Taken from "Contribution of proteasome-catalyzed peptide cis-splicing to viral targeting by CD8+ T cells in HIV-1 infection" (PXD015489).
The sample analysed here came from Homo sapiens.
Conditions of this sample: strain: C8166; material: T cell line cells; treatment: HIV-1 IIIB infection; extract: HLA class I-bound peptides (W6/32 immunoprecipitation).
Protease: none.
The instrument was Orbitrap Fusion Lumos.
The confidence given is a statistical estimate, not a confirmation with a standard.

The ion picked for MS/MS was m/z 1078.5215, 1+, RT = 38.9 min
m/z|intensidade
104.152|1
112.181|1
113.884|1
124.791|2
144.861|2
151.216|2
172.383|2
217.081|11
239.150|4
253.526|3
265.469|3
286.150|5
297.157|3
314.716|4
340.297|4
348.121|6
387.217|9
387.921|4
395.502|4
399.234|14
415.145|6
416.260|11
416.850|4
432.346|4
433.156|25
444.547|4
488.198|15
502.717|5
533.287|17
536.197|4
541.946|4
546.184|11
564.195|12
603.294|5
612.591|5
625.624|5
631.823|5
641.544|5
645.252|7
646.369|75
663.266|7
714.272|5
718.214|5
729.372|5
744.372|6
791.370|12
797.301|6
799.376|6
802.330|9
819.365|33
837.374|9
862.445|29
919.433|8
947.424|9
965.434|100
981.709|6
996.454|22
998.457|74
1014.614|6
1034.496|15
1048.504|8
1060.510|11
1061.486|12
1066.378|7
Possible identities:
1. SETDMVRQI (0.99)
PTMs: none; Chemical formula: C43H75N13O17S; Explained intensity: 42%; Organism: Homo sapiens; Order not shown by the fragments: S1-E2, T3-D4
Peak annotations: 416.260 (y(3) +RQI) | 646.369 (y(5) +MV) | 862.445 (y(7) +TD) | 217.081 (b(2) +SE) | 433.156 (b(4) +TD) | 564.195 (b(5) +M) | 663.266 (b(6) +V) | 819.365 (b(7) +R) | 947.424 (b(8) +Q) | 744.372 (y(6)-NH3) | 415.145 (b(4)-H2O) | 546.184 (b(5)-H2O) | 645.252 (b(6)-H2O) | 536.197 (a(5)) | 791.370 (a(7)) | 919.433 (a(8)) | 1060.510 (prec-H2O) | 1061.486 (prec-NH3) | 348.121 (internal TDM) | 387.217 (internal MVR)